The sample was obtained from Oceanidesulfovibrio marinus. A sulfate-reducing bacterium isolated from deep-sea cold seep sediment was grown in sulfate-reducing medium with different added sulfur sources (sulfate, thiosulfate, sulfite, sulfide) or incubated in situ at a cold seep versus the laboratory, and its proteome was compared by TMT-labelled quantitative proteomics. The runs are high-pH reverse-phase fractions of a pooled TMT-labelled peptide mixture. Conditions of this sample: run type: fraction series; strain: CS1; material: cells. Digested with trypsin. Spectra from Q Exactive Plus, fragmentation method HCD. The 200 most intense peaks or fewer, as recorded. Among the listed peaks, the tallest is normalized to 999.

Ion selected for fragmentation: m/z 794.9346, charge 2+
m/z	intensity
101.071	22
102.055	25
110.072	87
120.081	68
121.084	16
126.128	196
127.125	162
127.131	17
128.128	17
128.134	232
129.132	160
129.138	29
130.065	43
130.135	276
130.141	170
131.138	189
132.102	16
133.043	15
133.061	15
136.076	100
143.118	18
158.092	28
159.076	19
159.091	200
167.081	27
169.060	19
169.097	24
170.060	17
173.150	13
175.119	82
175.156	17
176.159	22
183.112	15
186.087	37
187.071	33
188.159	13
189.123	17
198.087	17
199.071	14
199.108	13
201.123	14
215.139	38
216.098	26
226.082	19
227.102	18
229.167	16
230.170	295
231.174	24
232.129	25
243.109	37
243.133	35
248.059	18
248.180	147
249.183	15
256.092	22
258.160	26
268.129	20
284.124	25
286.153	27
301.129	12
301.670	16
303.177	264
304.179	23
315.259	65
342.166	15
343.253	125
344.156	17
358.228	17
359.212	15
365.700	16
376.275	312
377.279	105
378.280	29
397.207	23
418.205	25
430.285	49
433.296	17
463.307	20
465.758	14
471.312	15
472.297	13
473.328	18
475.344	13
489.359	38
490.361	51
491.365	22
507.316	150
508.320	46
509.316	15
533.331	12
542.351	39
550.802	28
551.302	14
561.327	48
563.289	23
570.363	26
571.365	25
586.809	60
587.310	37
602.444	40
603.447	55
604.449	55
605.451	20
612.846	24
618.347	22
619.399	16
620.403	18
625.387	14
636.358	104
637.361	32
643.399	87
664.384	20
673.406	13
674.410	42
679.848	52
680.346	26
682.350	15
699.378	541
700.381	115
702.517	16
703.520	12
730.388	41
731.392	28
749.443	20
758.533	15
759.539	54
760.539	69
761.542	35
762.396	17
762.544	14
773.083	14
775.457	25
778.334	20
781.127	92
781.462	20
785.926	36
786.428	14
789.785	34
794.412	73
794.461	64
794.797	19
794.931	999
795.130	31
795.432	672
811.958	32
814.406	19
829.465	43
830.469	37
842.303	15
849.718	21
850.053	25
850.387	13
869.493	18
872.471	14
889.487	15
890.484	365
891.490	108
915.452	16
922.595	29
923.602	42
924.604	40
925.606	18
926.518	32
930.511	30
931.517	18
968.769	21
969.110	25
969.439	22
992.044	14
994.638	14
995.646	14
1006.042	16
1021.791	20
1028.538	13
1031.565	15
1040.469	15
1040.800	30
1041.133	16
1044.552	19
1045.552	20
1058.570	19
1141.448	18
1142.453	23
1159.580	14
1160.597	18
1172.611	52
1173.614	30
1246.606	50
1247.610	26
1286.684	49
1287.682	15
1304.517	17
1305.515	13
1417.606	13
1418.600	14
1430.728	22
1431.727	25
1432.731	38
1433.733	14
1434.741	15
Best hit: (+229.16)-ISMLTDPALDAGR
Probability: 99%
Close rivals: none close
PTMs: a TMT 6/10/11-plex tag on the N-terminus
Formula: C65[13C]4H118N17[15N]O22S
Calculated monoisotopic mass: 1587.8493 Da
Share of listed intensity explained: 54%
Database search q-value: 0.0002
Protein: glutamate synthase (NADPH) (DQK91_01380, A0A6P1ZLD3)
Taxon: Oceanidesulfovibrio marinus
Precursor neutral mass: 1587.855 Da
Order not shown by the fragments: A11-G12
Peak annotations: precursor(2+) at 794.931, precursor(2+) iso1 at 795.432, y7 at 699.378, b6 at 890.484, tag ion at 230.170, reporter at 130.135, y3 at 303.177, reporter at 128.134, reporter at 126.128, reporter at 131.138, reporter at 130.141, reporter at 127.125, reporter at 129.132, b1 at 343.253, y7 iso1 at 700.381, b6 iso1 at 891.490, y1 at 175.119, a1 at 315.259, y12 at 1246.606, b10 at 1286.684, b2 at 430.285, b3 at 561.327, b4 at 674.410, precursor-H2O(2+) at 785.926, reporter at 129.138, y1-NH3 at 158.092, y3-NH3 at 286.153, y12 iso1 at 1247.610, int DPA at 284.124, b5 at 775.457, y4 at 418.205, tag ion iso1 at 231.174, y3 iso1 at 304.179, int DPAL at 397.207, b8 at 1058.570, y8 at 814.406, reporter at 127.131, reporter at 128.128, y9 at 915.452, y6(2+) at 301.670, b10 iso1 at 1287.682, y7-NH3 at 682.350, precursor-H2O(2+) iso1 at 786.428, y11 at 1159.580, b6-H2O at 872.471, y10 at 1028.538, a3 at 533.331